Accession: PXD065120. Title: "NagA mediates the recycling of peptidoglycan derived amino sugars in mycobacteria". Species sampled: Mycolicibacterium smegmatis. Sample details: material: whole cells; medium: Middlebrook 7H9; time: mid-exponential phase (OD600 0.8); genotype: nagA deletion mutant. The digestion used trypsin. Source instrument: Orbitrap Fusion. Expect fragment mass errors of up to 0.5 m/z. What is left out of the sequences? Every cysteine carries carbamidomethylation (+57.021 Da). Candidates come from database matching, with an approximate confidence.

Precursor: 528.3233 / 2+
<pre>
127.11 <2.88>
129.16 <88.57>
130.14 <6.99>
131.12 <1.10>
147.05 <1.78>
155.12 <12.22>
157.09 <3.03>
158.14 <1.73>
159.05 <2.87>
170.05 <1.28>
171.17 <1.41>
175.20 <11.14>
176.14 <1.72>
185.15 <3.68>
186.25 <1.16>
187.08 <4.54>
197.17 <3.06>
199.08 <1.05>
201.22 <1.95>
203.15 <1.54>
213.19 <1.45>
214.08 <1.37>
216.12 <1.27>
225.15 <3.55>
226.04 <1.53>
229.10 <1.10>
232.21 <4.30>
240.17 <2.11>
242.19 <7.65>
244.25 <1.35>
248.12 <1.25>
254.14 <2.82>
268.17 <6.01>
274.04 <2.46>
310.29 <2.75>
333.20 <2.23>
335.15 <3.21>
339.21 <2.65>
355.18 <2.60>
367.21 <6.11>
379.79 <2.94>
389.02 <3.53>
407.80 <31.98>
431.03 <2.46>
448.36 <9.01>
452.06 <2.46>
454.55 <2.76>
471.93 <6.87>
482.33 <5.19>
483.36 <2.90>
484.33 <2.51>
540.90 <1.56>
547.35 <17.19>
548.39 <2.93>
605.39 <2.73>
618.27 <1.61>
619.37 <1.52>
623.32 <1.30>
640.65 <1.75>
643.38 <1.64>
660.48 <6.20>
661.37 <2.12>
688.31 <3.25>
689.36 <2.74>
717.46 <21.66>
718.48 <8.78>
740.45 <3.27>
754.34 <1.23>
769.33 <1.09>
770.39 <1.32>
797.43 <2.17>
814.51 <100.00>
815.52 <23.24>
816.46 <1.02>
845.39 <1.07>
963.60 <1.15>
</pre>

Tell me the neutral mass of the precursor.
That works out to 1054.632 Da: (m/z − 1.00728) × 2.

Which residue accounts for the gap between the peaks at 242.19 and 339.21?
Peak-to-peak difference 97.02; matches proline (P), residue mass 97.05.

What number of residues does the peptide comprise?
9 residues long.

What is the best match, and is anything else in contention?
1) LKPGIVLCR (99%)

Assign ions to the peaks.
157.09 = y1-H2O; 175.20 = y1; 225.15 = b2-NH3; 242.19 = b2; 335.15 = y2; 339.21 = b3; 407.80 = y7^2; 448.36 = y3; 471.93 = y8^2; 547.35 = y4; 548.39 = y4 13C; 660.48 = y5; 661.37 = y5 13C; 717.46 = y6; 718.48 = y6 13C; 797.43 = y7-NH3; 814.51 = y7; 815.52 = y7 13C

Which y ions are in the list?
y1, y2, y3, y4, y5, y6, y7 and y8.

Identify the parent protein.
Bacterioferritin (bfr, I7G9Y1), residues 101 to 109.